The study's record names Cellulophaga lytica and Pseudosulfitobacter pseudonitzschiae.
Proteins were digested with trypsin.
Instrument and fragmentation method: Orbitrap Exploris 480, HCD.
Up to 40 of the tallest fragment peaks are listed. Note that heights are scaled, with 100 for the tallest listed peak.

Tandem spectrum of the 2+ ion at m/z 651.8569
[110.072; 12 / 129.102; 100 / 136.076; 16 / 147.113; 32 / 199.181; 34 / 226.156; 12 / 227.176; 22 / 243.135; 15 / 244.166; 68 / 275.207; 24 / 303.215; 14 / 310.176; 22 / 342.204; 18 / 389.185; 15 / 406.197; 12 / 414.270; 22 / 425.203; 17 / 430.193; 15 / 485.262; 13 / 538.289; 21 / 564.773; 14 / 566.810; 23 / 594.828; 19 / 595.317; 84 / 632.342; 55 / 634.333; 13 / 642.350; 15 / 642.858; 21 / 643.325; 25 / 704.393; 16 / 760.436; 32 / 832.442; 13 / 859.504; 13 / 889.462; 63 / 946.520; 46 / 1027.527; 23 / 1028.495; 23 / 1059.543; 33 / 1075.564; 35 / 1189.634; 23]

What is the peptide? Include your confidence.
IGGESVKPYQPK
Assignment confidence: high, 99%

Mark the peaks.
129.102 -> y1-H2O; 595.317 -> y11++; 244.166 -> y2; 632.342 -> y5; 946.520 -> y8; 1075.564 -> y9; 1059.543 -> b10; 147.113 -> y1; 760.436 -> y6; 566.810 -> y10++; 1189.634 -> y11; 642.858 -> precursor-H2O++; 538.289 -> y9++; 136.076 -> Y immonium; 389.185 -> int. PYQ; 859.504 -> y7; 226.156 -> y2-H2O